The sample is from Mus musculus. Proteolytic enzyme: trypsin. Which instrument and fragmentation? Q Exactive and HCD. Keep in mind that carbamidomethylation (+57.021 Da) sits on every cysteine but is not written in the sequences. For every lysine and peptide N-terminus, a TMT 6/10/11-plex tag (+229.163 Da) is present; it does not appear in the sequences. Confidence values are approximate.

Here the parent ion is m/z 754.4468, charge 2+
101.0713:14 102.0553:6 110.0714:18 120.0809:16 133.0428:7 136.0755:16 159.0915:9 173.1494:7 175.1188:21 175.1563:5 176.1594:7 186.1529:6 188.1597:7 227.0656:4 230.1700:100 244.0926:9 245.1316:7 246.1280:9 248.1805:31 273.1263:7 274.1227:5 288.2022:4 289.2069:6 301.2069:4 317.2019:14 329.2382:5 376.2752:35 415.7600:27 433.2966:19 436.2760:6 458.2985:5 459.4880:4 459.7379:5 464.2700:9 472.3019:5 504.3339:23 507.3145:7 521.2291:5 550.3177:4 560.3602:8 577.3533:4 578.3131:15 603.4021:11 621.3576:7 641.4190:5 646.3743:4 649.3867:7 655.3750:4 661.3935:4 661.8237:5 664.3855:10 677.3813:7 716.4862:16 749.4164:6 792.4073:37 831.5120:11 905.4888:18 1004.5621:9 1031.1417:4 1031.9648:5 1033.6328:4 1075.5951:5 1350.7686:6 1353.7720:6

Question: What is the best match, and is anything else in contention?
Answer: {"SFNVDLVAGK": 0.99}

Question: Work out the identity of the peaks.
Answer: 120.0809 (immonium F), 230.1700 (tag ion), 289.2069 (a1+), 317.2019 (b1+), 376.2752 (y1+), 433.2966 (y2+), 436.2760 (a2+), 464.2700 (b2+), 504.3339 (y3+), 550.3177 (a3+), 578.3131 (b3+), 603.4021 (y4+), 649.3867 (a4+), 677.3813 (b4+), 716.4862 (y5+), 792.4073 (b5+), 831.5120 (y6+), 905.4888 (b6+), 1004.5621 (b7+), 1075.5951 (b8+)

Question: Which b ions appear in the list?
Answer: b1, b2, b3, b4, b5, b6, b7 and b8.

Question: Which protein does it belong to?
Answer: Galectin-8 (Lgals8, Q9JL15), residues 212 to 221.